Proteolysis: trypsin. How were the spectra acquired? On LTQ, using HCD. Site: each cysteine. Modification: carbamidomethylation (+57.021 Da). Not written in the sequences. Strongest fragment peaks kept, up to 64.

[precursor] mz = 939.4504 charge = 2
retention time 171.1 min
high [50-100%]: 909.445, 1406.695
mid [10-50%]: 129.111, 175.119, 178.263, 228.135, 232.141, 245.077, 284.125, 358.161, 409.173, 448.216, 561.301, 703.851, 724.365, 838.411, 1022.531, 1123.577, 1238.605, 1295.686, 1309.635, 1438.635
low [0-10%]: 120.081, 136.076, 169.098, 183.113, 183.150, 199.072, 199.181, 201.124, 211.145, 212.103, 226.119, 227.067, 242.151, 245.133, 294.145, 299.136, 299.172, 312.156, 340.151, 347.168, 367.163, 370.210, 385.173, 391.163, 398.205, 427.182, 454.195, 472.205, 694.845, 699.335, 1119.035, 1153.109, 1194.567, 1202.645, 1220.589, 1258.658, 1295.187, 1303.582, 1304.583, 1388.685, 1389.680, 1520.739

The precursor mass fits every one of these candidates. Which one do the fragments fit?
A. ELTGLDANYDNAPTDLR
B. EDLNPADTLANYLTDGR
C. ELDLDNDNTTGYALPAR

Result: B, EDLNPADTLANYLTDGR. Count the b and y ions that match: 1 for A, 18 for B and 3 for C.

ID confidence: high
Marked peaks:
- imm(Y), 136.076
- int(PA), 169.098
- y1, 175.119
- int(NP), 212.103
- b2-H2O, 227.067
- int(LN), 228.135
- y2, 232.141
- b2, 245.077
- int(PAD), 284.125
- int(LAN), 299.172
- b3-H2O, 340.151
- y3, 347.168
- b3, 358.161
- int(PADT), 385.173
- y4, 448.216
- b4-H2O, 454.195
- b4, 472.205
- y5, 561.301
- y13-H2O++, 694.845
- y13++, 703.851
- y6, 724.365
- y7, 838.411
- y8, 909.445
- y9, 1022.531
- y10, 1123.577
- y11-H2O, 1220.589
- y11, 1238.605
- y12, 1309.635
- y13-H2O, 1388.685
- y13-NH3, 1389.680
- y13, 1406.695
- y14, 1520.739